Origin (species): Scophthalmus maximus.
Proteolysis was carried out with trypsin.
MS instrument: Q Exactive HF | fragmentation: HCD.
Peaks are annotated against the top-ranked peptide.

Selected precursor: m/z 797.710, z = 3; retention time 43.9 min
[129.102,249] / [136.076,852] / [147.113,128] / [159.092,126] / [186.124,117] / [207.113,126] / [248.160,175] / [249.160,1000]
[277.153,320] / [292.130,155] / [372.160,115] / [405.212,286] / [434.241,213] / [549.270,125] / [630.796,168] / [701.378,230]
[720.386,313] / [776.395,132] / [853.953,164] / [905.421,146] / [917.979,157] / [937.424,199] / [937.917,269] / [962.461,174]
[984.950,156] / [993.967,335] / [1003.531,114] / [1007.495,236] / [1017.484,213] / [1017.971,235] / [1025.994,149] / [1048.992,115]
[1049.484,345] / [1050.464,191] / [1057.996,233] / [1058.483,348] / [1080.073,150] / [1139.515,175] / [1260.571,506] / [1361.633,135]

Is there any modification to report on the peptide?
Yes. Modification entry: oxidation on M5.

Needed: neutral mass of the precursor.
2390.108 Da, found by subtracting 1.00728 from the m/z and multiplying the difference by 3.

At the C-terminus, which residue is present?
Lysine, symbol K.

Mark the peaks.
147.113 = y1, 248.160 = y2, 434.241 = y3, 549.270 = y4, 776.395 = y6, 905.421 = y7, 1260.571 = y10, 630.796 = y10++, 1361.633 = y11, 937.424 = y15++, 993.967 = y16++, 1057.996 = y17++, 1139.515 = y18++, 277.153 = b2, 405.212 = b3, 129.102 = y1-H2O, 984.950 = y16-H2O++, 1025.994 = y17-CH4SO++, 1048.992 = y17-H2O++, 1049.484 = y17-NH3++, 249.160 = a2, 292.130 = YQ internal, 136.076 = Y immonium, 159.092 = W immonium

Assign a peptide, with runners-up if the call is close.
LYQLM[+15.9949]VEHTPEEENLDWTK
Confidence: 0.99
Competing matches: none

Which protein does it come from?
Putative protocadherin Fat 2 (SMAX5B_016565, A0A2U9C4V6), residues 254 to 272; number of other genes with the same peptide: 2.

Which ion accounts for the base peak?
m/z: 249.160 | Ion: a2 | Description: the first 2 residues (LY), charge 1+, minus CO

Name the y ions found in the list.
y1, y2, y3, y4, y6, y7, y10, y11, y15, y16, y17 and y18.

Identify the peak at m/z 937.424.
The ion observed at m/z 937.424 is y15++. It represents the last 15 residues (MVEHTPEEENLDWTK), charge 2+.